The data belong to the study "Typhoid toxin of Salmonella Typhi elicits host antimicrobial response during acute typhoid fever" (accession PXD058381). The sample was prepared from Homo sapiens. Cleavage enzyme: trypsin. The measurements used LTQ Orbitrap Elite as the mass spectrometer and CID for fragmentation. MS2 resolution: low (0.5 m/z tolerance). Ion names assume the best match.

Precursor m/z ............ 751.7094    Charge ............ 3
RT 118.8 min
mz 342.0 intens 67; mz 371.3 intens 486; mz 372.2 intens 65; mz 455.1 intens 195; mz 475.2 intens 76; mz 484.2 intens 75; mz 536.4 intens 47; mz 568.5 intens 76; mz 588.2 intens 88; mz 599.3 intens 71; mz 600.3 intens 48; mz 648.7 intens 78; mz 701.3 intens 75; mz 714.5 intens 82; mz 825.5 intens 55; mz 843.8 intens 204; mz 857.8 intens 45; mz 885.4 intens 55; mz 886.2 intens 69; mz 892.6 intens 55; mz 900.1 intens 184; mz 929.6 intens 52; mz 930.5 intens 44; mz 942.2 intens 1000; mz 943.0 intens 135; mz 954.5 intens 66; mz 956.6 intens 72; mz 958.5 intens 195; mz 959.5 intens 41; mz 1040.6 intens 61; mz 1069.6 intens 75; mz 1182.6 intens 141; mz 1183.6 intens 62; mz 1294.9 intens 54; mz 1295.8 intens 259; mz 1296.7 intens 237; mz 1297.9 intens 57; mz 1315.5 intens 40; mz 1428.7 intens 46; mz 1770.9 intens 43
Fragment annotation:
  371.3 y3 +PVR
  484.2 y4 +I
  599.3 y5 +D
  714.5 y6 +D
  958.5 y8 +DE
  536.4 y9++ +I
  1428.7 y12 +EDL
  843.8 y14++ +QE
  900.1 y15++ +L
  956.6 y16++ +I
  455.1 b4
  568.5 b5 +L
  954.5 b8 +QEE
  1069.6 b9 +D
  1182.6 b10 +L
  1295.8 b11 +I
  648.7 b11++
  885.4 b15++
  942.2 b16++ +I
  372.2 y3 isotope
  959.5 y8 isotope
  1183.6 b10 isotope
  1296.7 b11 isotope
Proposed sequence: [Formyl]-ALEILQEEDLIDEDDIPVR
Assignment confidence: probable, 85%
PTMs: formylation on the N-terminus
Theoretical neutral mass: 2252.1060 Da
Mass error: +0.2 ppm
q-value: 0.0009
Observed mass: 2252.106 Da
Residues the ladder does not order: A1-E3, Q6-E7, D12-E13, P17-R19